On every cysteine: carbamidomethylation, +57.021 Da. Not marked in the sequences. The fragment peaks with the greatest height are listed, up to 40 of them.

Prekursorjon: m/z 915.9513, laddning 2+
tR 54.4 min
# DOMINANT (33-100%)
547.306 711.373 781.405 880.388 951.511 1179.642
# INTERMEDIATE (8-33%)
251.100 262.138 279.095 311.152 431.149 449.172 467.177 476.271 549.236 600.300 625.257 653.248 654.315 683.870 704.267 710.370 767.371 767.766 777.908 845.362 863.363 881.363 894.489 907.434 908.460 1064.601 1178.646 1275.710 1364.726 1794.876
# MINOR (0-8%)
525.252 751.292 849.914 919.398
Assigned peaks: [(262.138, "y2 +DK"), (476.271, "y4 +LT"), (547.306, "y5 +A"), (710.370, "y6 +Y"), (781.405, "y7 +A"), (894.489, "y8 +L"), (951.511, "y9 +G"), (1064.601, "y10 +L"), (1178.646, "y11 +N"), (1364.726, "y12 +W"), (279.095, "b2 +DY"), (467.177, "b4 +ST"), (653.248, "b5 +W"), (880.388, "b7 +NL"), (849.914, "y15-NH3++"), (449.172, "b4-H2O"), (863.363, "b7-NH3"), (919.398, "b8-H2O"), (251.100, "a2"), (625.257, "a5"), (907.434, "precursor-NH3++"), (1179.642, "y11 iso1")]
Best match: DYSTWNLGLAYALTDK (0.99)
Mods: none
Molecular formula: C84H123N19O27
Calculated mass: 1829.8836 Da
Bonds covered: 11 of 15
Protein: Porin (CCNA_02741, A0A0H3CBE4)
Location: 184-199
Protein's organism: Caulobacter vibrioides
Precursor neutral mass: 1829.888 Da
Residues the ladder does not order: D1-Y2, S3-T4, L13-T14, D15-K16

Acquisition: The sample was obtained from Caulobacter vibrioides NA1000. The sample: strain: NA1000; medium: PYE. Digestion enzyme: trypsin. Instrument for these spectra: timsTOF Pro.